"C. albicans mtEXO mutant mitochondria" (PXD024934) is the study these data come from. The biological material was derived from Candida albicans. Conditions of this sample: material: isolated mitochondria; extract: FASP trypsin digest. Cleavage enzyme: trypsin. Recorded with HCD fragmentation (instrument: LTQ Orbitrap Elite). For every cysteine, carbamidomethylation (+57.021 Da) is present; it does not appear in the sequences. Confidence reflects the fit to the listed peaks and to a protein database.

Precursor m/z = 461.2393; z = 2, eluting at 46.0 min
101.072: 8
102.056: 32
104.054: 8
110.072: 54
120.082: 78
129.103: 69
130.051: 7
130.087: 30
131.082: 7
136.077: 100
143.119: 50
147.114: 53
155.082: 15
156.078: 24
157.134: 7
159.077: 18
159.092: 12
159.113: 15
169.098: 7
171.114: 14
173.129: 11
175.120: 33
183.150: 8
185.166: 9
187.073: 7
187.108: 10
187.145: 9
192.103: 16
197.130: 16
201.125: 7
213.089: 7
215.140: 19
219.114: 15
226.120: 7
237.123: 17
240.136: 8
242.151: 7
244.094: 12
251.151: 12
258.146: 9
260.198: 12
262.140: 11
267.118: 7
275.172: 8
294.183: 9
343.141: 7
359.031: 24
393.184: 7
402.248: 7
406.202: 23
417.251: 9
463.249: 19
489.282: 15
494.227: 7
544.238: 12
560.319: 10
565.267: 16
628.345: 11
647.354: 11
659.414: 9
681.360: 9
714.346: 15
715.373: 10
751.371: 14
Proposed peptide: GLSVATMDK - firm
Calculated monoisotopic mass: 920.4637 Da
Mass error: +0.4 ppm
Intensity explained: 26%
Protein match: Vacuolar protein sorting-associated protein (VPS13, A0A1D8PMH5)
Residues: 2844-2852
Protein's organism: Candida albicans
Measured neutral mass: 920.464 Da
Order not shown by the fragments: G1-L2
Ions assigned:
- imm M, 104.054
- y1-H2O, 129.103
- y1-NH3, 130.087
- a2, 143.119
- y1, 147.114
- b2, 171.114
- b3-H2O, 240.136
- b3, 258.146
- y2, 262.140
- y3, 393.184
- y4, 494.227
- y5, 565.267
- y7, 751.371